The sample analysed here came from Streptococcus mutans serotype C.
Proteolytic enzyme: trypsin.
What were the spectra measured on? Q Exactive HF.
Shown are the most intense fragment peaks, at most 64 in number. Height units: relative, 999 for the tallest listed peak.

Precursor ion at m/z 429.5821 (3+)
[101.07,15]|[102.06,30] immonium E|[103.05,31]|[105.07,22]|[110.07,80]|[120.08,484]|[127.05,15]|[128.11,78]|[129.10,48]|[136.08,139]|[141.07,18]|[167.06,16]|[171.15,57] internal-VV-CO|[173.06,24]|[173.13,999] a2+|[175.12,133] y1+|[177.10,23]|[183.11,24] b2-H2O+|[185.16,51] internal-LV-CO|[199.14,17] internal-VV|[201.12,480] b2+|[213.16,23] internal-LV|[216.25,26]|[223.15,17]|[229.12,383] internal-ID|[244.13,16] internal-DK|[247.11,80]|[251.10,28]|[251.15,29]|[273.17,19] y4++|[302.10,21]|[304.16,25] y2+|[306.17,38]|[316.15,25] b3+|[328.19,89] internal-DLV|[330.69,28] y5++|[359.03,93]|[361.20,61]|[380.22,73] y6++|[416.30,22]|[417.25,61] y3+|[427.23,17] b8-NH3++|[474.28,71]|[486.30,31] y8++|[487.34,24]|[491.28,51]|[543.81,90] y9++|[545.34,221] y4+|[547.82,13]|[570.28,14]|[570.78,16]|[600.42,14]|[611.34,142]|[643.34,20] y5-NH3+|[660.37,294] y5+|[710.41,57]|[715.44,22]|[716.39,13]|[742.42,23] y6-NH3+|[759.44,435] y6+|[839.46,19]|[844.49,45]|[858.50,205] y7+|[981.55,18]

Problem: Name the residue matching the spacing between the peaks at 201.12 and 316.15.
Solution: The match is aspartate (D): gap 115.03, residue mass 115.03.

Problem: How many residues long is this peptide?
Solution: It has 11 residues.

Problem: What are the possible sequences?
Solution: SIDLVVDKIER
Match probability: 0.99

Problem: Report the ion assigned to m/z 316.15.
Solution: The identity of the m/z 316.15 peak is b3+: the first 3 residues (SID), charge 1+.

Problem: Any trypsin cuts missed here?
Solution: Yes: after K8 (1 in all).